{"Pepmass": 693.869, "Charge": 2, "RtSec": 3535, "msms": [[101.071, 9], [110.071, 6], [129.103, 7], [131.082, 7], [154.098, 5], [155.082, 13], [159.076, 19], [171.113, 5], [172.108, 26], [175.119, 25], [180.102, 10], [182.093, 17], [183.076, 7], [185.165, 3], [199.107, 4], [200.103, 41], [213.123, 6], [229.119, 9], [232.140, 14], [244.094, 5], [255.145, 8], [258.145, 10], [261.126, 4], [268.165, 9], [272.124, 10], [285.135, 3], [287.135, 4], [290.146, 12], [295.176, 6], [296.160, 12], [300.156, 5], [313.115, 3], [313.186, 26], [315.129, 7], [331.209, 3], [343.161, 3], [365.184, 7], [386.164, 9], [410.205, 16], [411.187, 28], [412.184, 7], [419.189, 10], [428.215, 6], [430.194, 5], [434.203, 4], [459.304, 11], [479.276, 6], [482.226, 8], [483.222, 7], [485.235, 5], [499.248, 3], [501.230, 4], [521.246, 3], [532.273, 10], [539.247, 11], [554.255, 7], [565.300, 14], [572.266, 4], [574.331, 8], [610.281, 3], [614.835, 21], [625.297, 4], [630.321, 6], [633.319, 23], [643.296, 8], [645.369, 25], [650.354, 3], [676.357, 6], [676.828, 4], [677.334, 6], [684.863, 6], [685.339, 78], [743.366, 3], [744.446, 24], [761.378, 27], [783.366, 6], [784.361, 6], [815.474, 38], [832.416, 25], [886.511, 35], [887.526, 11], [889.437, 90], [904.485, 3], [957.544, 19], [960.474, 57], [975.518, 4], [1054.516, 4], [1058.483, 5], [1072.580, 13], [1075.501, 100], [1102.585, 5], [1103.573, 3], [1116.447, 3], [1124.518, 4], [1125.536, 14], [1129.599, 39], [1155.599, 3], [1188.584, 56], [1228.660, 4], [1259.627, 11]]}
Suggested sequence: SAVGDAAAVADKVGR (prob. 99%)
Intensity explained: 28%
Order not shown by the fragments: A8-V9
Annotated peaks: 131.082 -> a2, 159.076 -> b2, 175.119 -> y1, 232.140 -> y2, 244.094 -> int. GDA, 258.145 -> b3, 272.124 -> int. VGD, 315.129 -> int. GDAA, 331.209 -> y3, 343.161 -> int. AVGD, 412.184 -> b5-H2O, 430.194 -> b5, 459.304 -> y4, 479.276 -> y10 2+, 483.222 -> b6-H2O, 501.230 -> b6, 554.255 -> b7-H2O, 565.300 -> y12 2+, 572.266 -> b7, 574.331 -> y5, 614.835 -> y13 2+, 625.297 -> b8-H2O, 645.369 -> y6, 650.354 -> y14 2+, 684.863 -> prec-H2O 2+, 815.474 -> y8, 886.511 -> y9, 957.544 -> y10, 1072.580 -> y11, 1129.599 -> y12, 1155.599 -> b13, 1228.660 -> y13
Probable second peptide in the scan: QAIDAGAQTLEDR, charge 2, m/z 694.34; its peaks: 200.103 -> b2, 290.146 -> y2, 313.186 -> b3, 419.189 -> y3, 428.215 -> b4, 499.248 -> b5, 532.273 -> y4, 633.319 -> y5, 761.378 -> y6, 832.416 -> y7, 889.437 -> y8, 960.474 -> y9, 1075.501 -> y10, 1188.584 -> y11, 1259.627 -> y12

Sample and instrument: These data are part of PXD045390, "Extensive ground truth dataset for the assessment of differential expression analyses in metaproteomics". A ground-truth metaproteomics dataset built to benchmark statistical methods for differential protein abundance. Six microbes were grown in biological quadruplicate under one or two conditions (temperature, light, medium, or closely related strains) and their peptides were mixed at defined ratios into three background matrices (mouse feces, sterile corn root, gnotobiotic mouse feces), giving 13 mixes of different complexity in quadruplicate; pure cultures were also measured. Protein cleavage by trypsin. Precursors were fragmented using HCD; instrument: Orbitrap Exploris 480.